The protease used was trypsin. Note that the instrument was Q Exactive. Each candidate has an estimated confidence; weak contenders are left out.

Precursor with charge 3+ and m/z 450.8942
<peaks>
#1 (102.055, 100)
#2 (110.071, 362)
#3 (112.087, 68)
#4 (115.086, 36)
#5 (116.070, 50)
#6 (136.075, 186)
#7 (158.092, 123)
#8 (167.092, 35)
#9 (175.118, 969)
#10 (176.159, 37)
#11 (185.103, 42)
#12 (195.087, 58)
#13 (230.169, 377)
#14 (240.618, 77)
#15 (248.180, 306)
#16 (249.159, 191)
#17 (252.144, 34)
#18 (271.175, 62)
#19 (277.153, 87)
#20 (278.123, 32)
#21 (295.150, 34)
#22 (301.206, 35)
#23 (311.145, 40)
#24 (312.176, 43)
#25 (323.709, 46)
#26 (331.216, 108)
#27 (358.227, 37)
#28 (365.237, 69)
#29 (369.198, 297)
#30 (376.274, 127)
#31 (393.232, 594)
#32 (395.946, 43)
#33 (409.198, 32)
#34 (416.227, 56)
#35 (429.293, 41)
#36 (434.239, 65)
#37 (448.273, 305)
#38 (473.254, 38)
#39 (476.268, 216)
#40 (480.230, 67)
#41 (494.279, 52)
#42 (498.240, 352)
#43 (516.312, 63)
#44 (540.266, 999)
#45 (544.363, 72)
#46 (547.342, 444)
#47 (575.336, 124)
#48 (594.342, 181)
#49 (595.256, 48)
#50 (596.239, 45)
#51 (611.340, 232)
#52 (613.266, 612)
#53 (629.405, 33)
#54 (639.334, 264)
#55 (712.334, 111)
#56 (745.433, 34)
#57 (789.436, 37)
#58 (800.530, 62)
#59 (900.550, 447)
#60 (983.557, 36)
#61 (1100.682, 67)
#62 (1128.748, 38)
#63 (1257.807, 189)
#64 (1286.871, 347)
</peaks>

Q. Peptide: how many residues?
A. 9 amino acid residues.

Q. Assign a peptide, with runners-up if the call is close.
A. {"[+229.1629]-YM[+15.9949]VVDEGHR": 0.99}

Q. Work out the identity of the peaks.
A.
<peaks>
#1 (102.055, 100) imm. E
#2 (110.071, 362) imm. H
#3 (112.087, 68) imm. R-NH3
#4 (115.086, 36) unassigned
#5 (116.070, 50) unassigned
#6 (136.075, 186) imm. Y
#7 (158.092, 123) y1-NH3+
#8 (167.092, 35) int GH-CO
#9 (175.118, 969) y1+
#10 (176.159, 37) unassigned
#11 (185.103, 42) y3++
#12 (195.087, 58) int GH
#13 (230.169, 377) whole tag
#14 (240.618, 77) y4-H2O++
#15 (248.180, 306) unassigned
#16 (249.159, 191) unassigned
#17 (252.144, 34) unassigned
#18 (271.175, 62) unassigned
#19 (277.153, 87) unassigned
#20 (278.123, 32) unassigned
#21 (295.150, 34) y2-NH3+
#22 (301.206, 35) unassigned
#23 (311.145, 40) unassigned
#24 (312.176, 43) y2+
#25 (323.709, 46) unassigned
#26 (331.216, 108) unassigned
#27 (358.227, 37) unassigned
#28 (365.237, 69) a1+
#29 (369.198, 297) y3+
#30 (376.274, 127) unassigned
#31 (393.232, 594) b1+
#32 (395.946, 43) unassigned
#33 (409.198, 32) unassigned
#34 (416.227, 56) unassigned
#35 (429.293, 41) unassigned
#36 (434.239, 65) unassigned
#37 (448.273, 305) unassigned
#38 (473.254, 38) unassigned
#39 (476.268, 216) b2-CH4SO+
#40 (480.230, 67) y4-H2O+
#41 (494.279, 52) unassigned
#42 (498.240, 352) y4+
#43 (516.312, 63) unassigned
#44 (540.266, 999) b2+
#45 (544.363, 72) unassigned
#46 (547.342, 444) unassigned
#47 (575.336, 124) b3-CH4SO+
#48 (594.342, 181) unassigned
#49 (595.256, 48) y5-H2O+
#50 (596.239, 45) y5-NH3+
#51 (611.340, 232) a3+
#52 (613.266, 612) y5+
#53 (629.405, 33) unassigned
#54 (639.334, 264) b3+
#55 (712.334, 111) y6+
#56 (745.433, 34) unassigned
#57 (789.436, 37) b5-CH4SO+
#58 (800.530, 62) unassigned
#59 (900.550, 447) unassigned
#60 (983.557, 36) unassigned
#61 (1100.682, 67) unassigned
#62 (1128.748, 38) unassigned
#63 (1257.807, 189) unassigned
#64 (1286.871, 347) unassigned
</peaks>

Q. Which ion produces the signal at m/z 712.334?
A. The identity of the m/z 712.334 peak is y6+: the last 6 residues (VDEGHR), charge 1+.

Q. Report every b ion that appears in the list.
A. b1, b2 and b3.

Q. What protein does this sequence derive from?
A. Uncharacterized protein (NEMVEDRAFT_v1g178940, A7RK66), residues 769 to 777.